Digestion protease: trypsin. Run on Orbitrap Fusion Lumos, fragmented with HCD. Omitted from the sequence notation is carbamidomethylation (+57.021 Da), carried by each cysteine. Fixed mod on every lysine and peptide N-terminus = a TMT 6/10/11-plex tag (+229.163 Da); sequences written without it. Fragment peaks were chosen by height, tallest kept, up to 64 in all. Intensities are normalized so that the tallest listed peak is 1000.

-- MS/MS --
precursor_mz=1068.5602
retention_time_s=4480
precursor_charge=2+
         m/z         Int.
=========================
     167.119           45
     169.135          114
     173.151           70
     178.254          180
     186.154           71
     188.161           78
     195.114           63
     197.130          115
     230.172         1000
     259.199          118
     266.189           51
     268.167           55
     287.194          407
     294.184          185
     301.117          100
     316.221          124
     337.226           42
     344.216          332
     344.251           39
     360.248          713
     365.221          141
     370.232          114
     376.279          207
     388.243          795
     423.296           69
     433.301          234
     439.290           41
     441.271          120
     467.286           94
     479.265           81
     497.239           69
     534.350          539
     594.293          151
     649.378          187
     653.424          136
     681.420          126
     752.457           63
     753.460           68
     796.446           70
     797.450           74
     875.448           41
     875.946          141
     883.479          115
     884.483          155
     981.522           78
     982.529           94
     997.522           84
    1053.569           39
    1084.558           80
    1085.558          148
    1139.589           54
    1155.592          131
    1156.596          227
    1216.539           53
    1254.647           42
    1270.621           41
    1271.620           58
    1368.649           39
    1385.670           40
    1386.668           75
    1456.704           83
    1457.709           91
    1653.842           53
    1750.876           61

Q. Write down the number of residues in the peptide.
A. 17 amino acid residues.

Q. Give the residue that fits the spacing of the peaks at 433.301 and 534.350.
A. The gap comes to 101.049. The residue that fits is threonine (T), residue mass 101.048.

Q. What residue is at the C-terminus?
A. K = lysine.

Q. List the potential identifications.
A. GTPPVANDASNSFDTGK
Confidence in the match: 99%
Other possibilities: none

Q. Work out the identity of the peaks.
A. 230.17 -> intact tag, 388.24 -> b2, 360.25 -> a2, 534.35 -> y3, 287.19 -> b1, 433.30 -> y2, 376.28 -> y1, 649.38 -> y4, 294.18 -> int. PPV, 594.29 -> int. PPVAND, 365.22 -> int. PPVA, 653.42 -> a5, 1155.59 -> y9, 681.42 -> b5, 259.20 -> a1, 197.13 -> int. PV, 883.48 -> y6, 169.14 -> int. PV-CO, 370.23 -> b2-H2O, 301.12 -> int. AND, 982.53 -> b8 iso1, 467.29 -> b3-H2O, 997.52 -> y7, 479.27 -> int. PPVAN, 1084.56 -> y8, 981.52 -> b8, 796.45 -> y5, 497.24 -> int. PVAND, 195.11 -> int. PP, 752.46 -> b6, 1271.62 -> y10 iso1, 268.17 -> int. PVA, 1139.59 -> b10, 167.12 -> int. PP-CO, 1270.62 -> y10

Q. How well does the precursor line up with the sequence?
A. Theory gives m/z 1068.5523; the error is then +7.4 ppm.

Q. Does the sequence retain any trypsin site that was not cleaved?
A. Zero.